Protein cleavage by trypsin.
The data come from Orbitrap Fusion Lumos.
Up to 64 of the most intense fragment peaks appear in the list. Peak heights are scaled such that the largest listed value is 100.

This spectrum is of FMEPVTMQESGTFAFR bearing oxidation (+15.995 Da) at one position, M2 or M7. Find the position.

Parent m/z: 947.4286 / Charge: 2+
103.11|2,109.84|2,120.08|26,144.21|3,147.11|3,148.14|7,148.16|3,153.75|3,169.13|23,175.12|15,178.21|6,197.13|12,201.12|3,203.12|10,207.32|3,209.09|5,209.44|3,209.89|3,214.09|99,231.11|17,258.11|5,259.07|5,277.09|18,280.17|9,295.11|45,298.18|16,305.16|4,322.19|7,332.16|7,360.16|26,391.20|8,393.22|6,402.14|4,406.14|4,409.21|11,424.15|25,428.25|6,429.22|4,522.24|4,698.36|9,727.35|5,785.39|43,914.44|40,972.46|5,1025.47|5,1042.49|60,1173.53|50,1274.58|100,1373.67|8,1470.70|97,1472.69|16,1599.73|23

The location is M2: FM[Oxidation]EPVTMQESGTFAFR. On the basis of y10 at 1173.53, y11 at 1274.58 and y13 at 1470.70, the site that fits is M2, not M7.

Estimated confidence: almost certain, 99%
Peak annotations: 120.08 = F immonium, 169.13 = int(PV-CO), 175.12 = y1, 197.13 = int(PV), 201.12 = int(VT), 231.11 = b2-CH4SO, 258.11 = int(QE), 259.07 = int(M[Oxidation]E-H2O), 277.09 = int(M[Oxidation]E), 280.17 = int(PVT-H2O), 295.11 = b2, 298.18 = int(PVT), 305.16 = y2-NH3, 322.19 = y2, 360.16 = b3-CH4SO, 393.22 = y3, 406.14 = b3-H2O, 424.15 = b3, 429.22 = int(PVTM), 698.36 = y6, 785.39 = y7, 914.44 = y8, 1025.47 = y9-NH3, 1042.49 = y9, 1173.53 = y10, 1274.58 = y11, 1470.70 = y13, 1599.73 = y14